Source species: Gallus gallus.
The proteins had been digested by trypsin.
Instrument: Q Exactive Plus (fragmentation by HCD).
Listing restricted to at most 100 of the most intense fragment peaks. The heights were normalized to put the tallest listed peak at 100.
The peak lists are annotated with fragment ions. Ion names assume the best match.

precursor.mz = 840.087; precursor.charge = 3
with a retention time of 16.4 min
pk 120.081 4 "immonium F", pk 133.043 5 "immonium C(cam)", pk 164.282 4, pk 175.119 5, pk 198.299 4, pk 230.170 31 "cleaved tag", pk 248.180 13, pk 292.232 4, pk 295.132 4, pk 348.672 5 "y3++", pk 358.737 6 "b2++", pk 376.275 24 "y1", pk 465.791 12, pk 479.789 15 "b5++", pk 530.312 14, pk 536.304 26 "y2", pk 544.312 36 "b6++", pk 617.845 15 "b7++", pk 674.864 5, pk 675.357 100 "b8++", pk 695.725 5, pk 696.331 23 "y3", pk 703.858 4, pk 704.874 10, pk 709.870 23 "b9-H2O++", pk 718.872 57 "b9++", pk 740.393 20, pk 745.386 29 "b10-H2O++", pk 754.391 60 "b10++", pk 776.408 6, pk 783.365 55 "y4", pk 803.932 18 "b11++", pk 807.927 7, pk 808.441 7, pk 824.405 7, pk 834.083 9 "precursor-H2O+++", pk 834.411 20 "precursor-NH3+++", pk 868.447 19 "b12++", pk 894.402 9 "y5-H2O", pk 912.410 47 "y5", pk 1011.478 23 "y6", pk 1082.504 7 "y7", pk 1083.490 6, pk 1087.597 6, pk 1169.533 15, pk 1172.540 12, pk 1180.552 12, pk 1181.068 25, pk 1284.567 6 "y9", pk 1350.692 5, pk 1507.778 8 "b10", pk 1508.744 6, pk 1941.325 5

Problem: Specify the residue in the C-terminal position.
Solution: K = lysine.

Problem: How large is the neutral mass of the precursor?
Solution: Result 2517.239 Da; calc: (m/z − 1.00728) × 3.

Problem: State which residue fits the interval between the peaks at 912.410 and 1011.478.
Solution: gap=99.068; residue=valine (V); residue mass=99.068

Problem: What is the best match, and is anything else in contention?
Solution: [TMT6plex]-K[TMT6plex]EGGQEFDSAVESC[Carbamidomethyl]C[Carbamidomethyl]K[TMT6plex]
Assignment confidence: 99%

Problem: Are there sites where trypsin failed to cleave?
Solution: 1, on the C-terminal side of K1.